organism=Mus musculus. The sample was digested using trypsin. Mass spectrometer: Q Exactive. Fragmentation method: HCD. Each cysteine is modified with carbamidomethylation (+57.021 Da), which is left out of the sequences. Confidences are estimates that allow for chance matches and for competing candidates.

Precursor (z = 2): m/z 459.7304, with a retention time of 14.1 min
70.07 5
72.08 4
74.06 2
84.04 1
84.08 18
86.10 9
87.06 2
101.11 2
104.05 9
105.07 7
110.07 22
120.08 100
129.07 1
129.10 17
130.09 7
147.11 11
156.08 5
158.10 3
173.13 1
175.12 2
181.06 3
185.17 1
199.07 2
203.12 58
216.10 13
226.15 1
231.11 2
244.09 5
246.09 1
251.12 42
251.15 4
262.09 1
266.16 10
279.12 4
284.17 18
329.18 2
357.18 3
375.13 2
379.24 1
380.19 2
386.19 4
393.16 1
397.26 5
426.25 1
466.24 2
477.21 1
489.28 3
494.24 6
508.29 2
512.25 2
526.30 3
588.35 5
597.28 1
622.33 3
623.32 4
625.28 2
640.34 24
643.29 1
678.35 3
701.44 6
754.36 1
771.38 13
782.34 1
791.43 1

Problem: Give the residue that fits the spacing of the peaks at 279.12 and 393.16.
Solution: The observed gap, 114.04, agrees with the residue mass of asparagine (N), 114.04.

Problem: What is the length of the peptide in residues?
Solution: A total of 7 residues.

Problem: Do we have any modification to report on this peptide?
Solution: No, nothing to report.

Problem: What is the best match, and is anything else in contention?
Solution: FMNELHK
How sure: 99%
Other possibilities: nothing close

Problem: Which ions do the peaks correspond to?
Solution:
147.11 → y1
284.17 → y2
397.26 → y3
526.30 → y4
640.34 → y5
771.38 → y6
386.19 → y6^2
279.12 → b2
393.16 → b3
129.10 → y1-H2O
130.09 → y1-NH3
266.16 → y2-H2O
379.24 → y3-H2O
508.29 → y4-H2O
622.33 → y5-H2O
623.32 → y5-NH3
754.36 → y6-NH3
251.12 → a2
216.10 → internal NE-CO
244.09 → internal NE
246.09 → internal MN
251.15 → internal LH
357.18 → internal NEL
375.13 → internal MNE
380.19 → internal ELH
494.24 → internal NELH
84.04 → E-H2O immonium
84.08 → K-NH3 immonium
86.10 → L/I immonium
87.06 → N immonium
101.11 → K immonium
104.05 → M immonium
110.07 → H immonium
120.08 → F immonium

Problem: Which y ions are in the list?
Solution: y1, y2, y3, y4, y5 and y6.